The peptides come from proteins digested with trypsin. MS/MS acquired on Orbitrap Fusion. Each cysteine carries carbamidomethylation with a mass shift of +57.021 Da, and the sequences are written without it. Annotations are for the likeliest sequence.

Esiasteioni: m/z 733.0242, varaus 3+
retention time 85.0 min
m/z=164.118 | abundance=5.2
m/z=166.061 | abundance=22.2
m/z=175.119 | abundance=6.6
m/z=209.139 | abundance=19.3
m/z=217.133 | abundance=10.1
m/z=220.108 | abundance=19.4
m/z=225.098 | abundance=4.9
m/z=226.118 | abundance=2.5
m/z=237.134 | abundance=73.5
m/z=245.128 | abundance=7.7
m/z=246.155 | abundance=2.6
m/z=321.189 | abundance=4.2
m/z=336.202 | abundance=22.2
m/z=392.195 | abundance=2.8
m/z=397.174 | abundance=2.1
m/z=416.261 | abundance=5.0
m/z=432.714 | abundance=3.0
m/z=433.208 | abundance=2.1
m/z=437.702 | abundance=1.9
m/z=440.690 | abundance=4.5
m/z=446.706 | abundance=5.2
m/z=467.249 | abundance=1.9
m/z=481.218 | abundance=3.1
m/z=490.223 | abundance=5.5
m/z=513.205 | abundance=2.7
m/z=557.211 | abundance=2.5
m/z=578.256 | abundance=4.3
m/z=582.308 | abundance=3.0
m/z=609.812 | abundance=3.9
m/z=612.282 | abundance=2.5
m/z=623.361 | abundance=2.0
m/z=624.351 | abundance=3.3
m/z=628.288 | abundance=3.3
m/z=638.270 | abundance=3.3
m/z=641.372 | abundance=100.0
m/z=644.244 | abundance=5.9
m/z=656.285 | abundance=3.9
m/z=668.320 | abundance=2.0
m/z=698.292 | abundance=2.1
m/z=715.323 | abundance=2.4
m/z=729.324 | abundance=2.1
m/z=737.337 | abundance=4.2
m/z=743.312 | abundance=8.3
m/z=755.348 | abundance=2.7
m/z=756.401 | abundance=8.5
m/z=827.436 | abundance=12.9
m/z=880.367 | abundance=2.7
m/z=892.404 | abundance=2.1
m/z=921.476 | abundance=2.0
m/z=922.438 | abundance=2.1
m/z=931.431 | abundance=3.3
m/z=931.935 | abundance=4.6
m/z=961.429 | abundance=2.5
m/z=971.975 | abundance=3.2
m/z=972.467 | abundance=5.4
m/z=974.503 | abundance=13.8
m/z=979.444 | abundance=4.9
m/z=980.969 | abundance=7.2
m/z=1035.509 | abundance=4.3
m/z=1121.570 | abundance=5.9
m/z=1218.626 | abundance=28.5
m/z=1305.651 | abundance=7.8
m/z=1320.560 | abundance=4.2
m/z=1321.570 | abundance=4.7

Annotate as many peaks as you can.
175.119,y1 +R
246.155,y2 +A
416.261,y4 +GL
641.372,y6 +PQ
321.189,y6^2+
756.401,y7 +D
827.436,y8 +A
974.503,y9 +F
1121.570,y10 +F
1218.626,y11 +P
609.812,y11^2+
1305.651,y12 +S
931.431,y17^2+
980.969,y18^2+ +V
237.134,b2 +VH
336.202,b3 +V
668.320,b6 +MNS
755.348,b7 +S
892.404,b8 +H
446.706,b8^2+
979.444,b9 +S
490.223,b9^2+
612.282,b11^2+ +PF
624.351,y6-NH3
922.438,y17-H2O^2+
737.337,b7-H2O
437.702,b8-H2O^2+
961.429,b9-H2O
481.218,b9-H2O^2+
209.139,a2
217.133,int(PF-CO)
225.098,int(SH)
226.118,int(PQ)
245.128,int(PF)
392.195,int(PFF)
578.256,int(PFFAD)
931.935,y17^2+ isotope

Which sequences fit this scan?
#1 VHVMNSSHSPFFADPQGLAR - confident

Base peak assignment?
m/z 641.372, ion y6, the last 6 residues (PQGLAR), charge 1+.

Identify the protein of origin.
Esterase EstC, putative (SPOA0433, Q5LKE8, Ruegeria pomeroyi), residues 209 to 228.

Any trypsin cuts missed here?
No, none.